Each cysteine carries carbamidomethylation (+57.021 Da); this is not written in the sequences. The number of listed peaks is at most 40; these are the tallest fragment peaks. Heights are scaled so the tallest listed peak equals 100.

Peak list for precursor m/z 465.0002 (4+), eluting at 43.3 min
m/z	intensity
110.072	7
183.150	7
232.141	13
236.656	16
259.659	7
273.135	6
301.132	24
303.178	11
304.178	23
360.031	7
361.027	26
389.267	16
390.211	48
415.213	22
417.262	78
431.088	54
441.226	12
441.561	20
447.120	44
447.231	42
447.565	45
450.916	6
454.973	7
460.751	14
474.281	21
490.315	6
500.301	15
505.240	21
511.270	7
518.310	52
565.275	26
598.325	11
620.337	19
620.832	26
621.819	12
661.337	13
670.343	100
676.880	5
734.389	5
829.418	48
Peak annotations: 110.072 [imm. H]; 232.141 [y2]; 259.659 [b4²⁺]; 273.135 [int(YH-CO)]; 301.132 [int(YH)]; 303.178 [y3]; 304.178 [b2]; 389.267 [a3]; 390.211 [y4]; 415.213 [y8²⁺]; 417.262 [b3]; 447.231 [y12³⁺]; 447.565 [y12³⁺+i]; 490.315 [a4]; 500.301 [b4-H2O]; 505.240 [y5]; 511.270 [int(PIYH)]; 518.310 [b4]; 565.275 [y10²⁺]; 620.337 [b10²⁺]; 621.819 [y11²⁺]; 661.337 [y12-H2O²⁺]; 670.343 [y12²⁺]; 676.880 [b11²⁺]; 734.389 [b12²⁺]; 829.418 [y8]
Matches:
  RFLTPIYHPNIDSAGR	99%
Modifications: none | Error: +1.3 ppm | Intensity explained: 71% | Cleavages seen: 11 of 15 | From protein: Ubiquitin-conjugating enzyme E2 T (UBE2T, Q9NPD8) | Residues: 69-84 | Taxon: Homo sapiens | Neutral mass: 1855.972 Da | Order taken from the database: R1-F2, Y7-H8, P9-N10, G15-R16

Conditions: This one is from Homo sapiens. The method of fragmentation was HCD.